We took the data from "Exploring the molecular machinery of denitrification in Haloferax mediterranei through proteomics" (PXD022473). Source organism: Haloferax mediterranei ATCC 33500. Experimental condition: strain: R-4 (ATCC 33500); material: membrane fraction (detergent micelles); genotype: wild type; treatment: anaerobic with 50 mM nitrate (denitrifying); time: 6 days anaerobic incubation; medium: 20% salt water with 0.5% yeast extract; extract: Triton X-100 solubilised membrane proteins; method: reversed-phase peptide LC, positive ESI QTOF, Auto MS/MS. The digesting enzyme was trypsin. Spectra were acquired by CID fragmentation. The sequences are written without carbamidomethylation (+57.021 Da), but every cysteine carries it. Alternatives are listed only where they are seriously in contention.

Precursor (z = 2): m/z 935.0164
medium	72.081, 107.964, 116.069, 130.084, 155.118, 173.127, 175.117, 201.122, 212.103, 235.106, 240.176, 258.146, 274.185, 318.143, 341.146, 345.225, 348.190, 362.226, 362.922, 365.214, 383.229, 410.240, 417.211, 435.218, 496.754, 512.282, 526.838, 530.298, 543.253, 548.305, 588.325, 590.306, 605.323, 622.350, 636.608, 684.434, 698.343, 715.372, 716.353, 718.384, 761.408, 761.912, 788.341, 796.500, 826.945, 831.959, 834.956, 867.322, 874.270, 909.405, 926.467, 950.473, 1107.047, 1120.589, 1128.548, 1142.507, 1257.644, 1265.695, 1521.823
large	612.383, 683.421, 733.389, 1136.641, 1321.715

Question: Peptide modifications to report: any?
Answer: None to report.

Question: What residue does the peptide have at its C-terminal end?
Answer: R, arginine.

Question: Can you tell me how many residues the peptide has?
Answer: Its length is 18 residues.

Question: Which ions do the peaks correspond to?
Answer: 175.117 y1 | 274.185 y2 | 345.225 y3 | 612.383 y6 | 683.421 y7 | 796.500 y8 | 1136.641 y11 | 1321.715 y13 | 1521.823 y15 | 761.408 y15++ | 834.956 y16++ | 201.122 b2 | 348.190 b3 | 435.218 b4 | 548.305 b5 | 605.323 b6 | 733.389 b7 | 1257.644 b12 | 417.211 b4-H2O | 530.298 b5-H2O | 715.372 b7-H2O | 716.353 b7-NH3 | 926.467 b9-H2O | 173.127 a2 | 212.103 internal PN | 235.106 internal FS | 258.146 internal SLG | 341.146 internal PNE | 72.081 imm V | 761.912 y15++ 13C

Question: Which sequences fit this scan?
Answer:
  TVFSLGQPNEIAPAVAVR	confident, 99%